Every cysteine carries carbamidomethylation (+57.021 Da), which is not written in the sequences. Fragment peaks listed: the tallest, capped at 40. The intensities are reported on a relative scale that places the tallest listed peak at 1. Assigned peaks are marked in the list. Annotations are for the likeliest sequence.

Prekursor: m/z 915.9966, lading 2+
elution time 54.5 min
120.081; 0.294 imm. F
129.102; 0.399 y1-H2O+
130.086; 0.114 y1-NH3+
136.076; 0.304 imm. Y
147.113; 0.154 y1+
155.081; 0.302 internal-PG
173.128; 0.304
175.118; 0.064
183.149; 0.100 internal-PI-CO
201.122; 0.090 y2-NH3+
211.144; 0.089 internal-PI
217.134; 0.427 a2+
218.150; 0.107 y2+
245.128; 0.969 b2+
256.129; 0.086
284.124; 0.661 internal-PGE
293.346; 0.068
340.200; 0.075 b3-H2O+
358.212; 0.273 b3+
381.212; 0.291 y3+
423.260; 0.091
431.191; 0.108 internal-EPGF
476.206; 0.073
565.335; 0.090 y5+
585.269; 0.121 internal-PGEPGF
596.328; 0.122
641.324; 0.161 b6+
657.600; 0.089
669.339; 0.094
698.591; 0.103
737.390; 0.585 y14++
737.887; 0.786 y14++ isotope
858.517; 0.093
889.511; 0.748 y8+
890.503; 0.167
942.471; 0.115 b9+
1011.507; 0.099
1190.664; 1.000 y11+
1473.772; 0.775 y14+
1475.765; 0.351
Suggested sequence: FPIPGEPGFPLNAIYAK (confidence 99%)
Chemical formula: C90H131N19O22 | Error: +3.8 ppm | Intensity explained: 84% | Bond coverage: 8 of 16 | Residues the ladder does not order: F1-P2, P4-E6, P7-F9, P10-N12, A13-I14

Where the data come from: Derived from Homo sapiens. Fragmentation was done with HCD.